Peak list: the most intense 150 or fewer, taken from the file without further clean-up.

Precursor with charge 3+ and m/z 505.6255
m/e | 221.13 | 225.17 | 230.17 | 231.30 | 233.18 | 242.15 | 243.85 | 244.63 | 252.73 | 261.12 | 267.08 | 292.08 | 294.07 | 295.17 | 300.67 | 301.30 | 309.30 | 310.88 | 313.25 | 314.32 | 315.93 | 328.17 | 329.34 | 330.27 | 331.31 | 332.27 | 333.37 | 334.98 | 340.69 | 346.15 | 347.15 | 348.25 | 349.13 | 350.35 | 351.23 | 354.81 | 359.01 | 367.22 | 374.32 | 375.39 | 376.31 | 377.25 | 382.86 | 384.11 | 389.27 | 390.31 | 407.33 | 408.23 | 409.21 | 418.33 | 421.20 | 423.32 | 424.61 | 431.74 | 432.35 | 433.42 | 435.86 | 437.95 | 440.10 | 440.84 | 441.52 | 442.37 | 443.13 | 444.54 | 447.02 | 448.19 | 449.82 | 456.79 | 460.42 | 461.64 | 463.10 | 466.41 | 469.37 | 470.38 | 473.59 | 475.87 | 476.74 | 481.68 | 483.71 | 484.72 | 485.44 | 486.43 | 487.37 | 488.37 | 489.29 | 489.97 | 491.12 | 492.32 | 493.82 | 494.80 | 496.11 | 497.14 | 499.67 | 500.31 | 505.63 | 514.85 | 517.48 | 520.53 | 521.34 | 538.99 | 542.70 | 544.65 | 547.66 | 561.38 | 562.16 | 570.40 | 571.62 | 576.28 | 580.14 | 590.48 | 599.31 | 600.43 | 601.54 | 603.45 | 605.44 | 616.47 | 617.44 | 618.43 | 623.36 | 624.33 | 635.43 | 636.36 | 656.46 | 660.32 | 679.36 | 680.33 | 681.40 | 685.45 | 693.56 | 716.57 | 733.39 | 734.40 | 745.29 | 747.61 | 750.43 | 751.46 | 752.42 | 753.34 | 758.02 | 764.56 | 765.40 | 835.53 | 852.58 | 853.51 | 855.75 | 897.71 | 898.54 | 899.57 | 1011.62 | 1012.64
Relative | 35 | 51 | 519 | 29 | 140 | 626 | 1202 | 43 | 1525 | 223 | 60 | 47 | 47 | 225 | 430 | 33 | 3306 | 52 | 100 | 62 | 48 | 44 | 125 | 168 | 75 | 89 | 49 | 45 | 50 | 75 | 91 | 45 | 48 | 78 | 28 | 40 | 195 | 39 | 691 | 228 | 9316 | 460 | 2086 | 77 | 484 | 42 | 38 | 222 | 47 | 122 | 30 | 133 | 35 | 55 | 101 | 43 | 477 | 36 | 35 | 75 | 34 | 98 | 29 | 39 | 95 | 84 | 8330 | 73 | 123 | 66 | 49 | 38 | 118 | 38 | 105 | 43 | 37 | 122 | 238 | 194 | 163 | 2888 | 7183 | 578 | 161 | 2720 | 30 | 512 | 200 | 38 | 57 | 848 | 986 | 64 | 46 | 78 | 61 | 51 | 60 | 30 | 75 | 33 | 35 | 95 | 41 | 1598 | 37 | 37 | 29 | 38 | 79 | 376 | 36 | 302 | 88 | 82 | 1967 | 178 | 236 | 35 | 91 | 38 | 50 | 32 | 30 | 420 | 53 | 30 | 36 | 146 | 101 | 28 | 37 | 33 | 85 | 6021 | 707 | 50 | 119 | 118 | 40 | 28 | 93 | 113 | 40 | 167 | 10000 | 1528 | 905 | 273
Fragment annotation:
y2++ 252.73
y3++ 309.30
y1 376.31
y1 13C 377.25
y4++ 382.86
b6++ 449.82
y2-H2O 486.43
y2-NH3 487.37
y2-NH3 13C 488.37
precursor-H2O+++ 499.67
y3-NH3 600.43
y3-NH3 13C 601.54
y3 617.44
y3 13C 618.43
b3 623.36
b3 13C 624.33
b4 680.33
b4 13C 681.40
b5 751.46
b5 13C 752.42
b6 898.54
b6 13C 899.57
b7 1011.62
b7 13C 1012.64
Peptide call: [TMT6plex]-ETYGAFLQK[TMT6plex]
Probability: 0.99
Mods: a TMT 6/10/11-plex tag on the N-terminus and a TMT 6/10/11-plex tag on K9 | Molecular formula: C65[13C]8H113N13[15N]2O19 | Calculated mass: 1513.8546 Da | Mass error: +0.0 ppm | Bond coverage: 6 of 8 | Taxon: Homo sapiens

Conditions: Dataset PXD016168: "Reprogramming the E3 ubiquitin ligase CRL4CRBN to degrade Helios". The sample derives from Homo sapiens. The sample: run type: fraction series; strain: Jurkat; material: cells; health: T-cell acute lymphoblastic leukemia cell line; time: 4 hours; tmt channels: vehicle (DMSO) x3, ALV1 1 µM, ALV2 1 µM; fraction: 19. Digestion of the proteins employed trypsin. Tandem mass spectra were obtained on Orbitrap Fusion Lumos by means of CID fragmentation. Fragment masses are of low resolution, good to about 0.5 m/z.